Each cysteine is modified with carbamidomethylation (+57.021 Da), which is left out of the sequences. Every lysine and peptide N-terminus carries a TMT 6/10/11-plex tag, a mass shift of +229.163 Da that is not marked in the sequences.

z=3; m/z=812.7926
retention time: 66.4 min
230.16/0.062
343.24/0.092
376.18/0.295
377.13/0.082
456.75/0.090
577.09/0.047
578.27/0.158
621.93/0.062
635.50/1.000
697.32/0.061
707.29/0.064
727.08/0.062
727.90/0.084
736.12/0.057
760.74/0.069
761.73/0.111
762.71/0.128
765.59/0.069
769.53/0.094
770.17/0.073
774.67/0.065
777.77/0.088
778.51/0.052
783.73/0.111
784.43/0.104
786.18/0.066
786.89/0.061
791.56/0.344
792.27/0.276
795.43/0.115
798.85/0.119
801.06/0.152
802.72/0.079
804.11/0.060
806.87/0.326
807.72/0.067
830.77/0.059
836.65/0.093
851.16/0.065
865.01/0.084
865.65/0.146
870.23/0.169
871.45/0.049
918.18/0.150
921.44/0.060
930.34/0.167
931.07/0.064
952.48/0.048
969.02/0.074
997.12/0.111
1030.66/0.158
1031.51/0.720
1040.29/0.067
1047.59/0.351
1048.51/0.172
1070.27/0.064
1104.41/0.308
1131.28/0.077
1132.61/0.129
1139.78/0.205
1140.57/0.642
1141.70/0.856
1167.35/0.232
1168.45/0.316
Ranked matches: {"ITGTYFKPSLYESDK": "99%"}
Formula: C105[13C]12H181N20[15N]3O32; Calculated monoisotopic mass: 2435.3557 Da; Error: +0.1 ppm; Explained intensity: 44%; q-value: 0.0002; Source protein: Alsin (Als2, Q920R0); Protein's organism: Mus musculus; Precursor neutral mass: 2435.356 Da; Order not fixed by the main ion series: G3-T4, S13-D14
Peaks accounted for: 376.18 [y1]; 578.27 [y3]; 707.29 [y4]; 870.23 [y5]; 1070.27 [y7]; 1167.35 [y8]; 762.71 [y9 2+]; 836.65 [y10 2+]; 918.18 [y11 2+]; 997.12 [y13 2+]; 1047.59 [y14 2+]; 343.24 [b1]; 456.75 [b6 2+]; 635.50 [b7 2+]; 727.90 [b9 2+]; 783.73 [b10 2+]; 865.65 [b11 2+]; 930.34 [b12 2+]; 1031.51 [b14 2+]; 806.87 [precursor-H2O 3+]; 377.13 [y1 13C]

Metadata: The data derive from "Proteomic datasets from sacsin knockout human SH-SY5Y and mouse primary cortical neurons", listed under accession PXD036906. This one is from Mus musculus. The protease here was trypsin. The spectra were recorded with CID fragmentation. Fragments were measured at unit resolution, so match them within 0.5 m/z.